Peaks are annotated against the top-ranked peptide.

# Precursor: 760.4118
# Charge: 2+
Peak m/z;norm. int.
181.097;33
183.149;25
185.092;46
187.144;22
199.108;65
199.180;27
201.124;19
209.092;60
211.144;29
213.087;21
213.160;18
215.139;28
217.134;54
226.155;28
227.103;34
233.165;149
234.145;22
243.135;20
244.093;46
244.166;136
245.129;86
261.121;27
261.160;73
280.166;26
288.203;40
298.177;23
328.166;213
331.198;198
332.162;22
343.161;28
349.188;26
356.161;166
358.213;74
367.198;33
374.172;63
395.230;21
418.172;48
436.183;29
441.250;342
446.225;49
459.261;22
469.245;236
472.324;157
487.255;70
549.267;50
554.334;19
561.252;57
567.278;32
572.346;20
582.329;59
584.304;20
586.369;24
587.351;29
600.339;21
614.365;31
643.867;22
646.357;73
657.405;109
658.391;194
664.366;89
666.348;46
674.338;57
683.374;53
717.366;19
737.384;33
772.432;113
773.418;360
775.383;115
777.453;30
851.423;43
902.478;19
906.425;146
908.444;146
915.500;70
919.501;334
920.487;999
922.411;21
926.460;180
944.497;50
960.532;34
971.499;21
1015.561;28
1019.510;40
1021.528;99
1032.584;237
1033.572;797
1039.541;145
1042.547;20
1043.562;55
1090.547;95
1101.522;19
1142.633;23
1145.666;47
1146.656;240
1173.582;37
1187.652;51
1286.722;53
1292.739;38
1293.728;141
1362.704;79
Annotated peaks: 199.108 a2 | 209.092 b2-H2O | 217.134 internal-PF-CO | 227.103 b2 | 233.165 internal-FL-CO | 245.129 internal-PF | 261.160 internal-FL | 288.203 y2 | 356.161 b3-H2O | 358.213 internal-PFL | 374.172 b3 | 459.261 a4 | 469.245 b4-H2O | 472.324 y4 | 487.255 b4 | 572.346 a5 | 582.329 b5-H2O | 587.351 y5 | 600.339 b5 | 658.391 y6 | 773.418 y7 | 902.478 y8-H2O | 920.487 y8 | 1015.561 y9-H2O | 1033.572 y9 | 1101.522 b10-H2O | 1146.656 y10 | 1293.728 y11
Top candidate: EPFLLFDAN(deam)AILR
ID confidence: 0.98
Monoisotopic mass: 1518.8082 Da | Precursor mass error: +0.5 ppm | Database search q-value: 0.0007 | Protein match: Methionine--tRNA ligase, cytoplasmic (MES1, P00958) | Location: 54-66 | Species: Saccharomyces cerevisiae

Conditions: Material from Saccharomyces cerevisiae was analysed. Sample conditions: material: affinity pull-down eluate. Proteins were digested with trypsin. The mass spectrometer was Orbitrap Fusion Lumos. These are deconvoluted peaks, so an ion of higher charge, the precursor included, can appear at its 1+ m/z.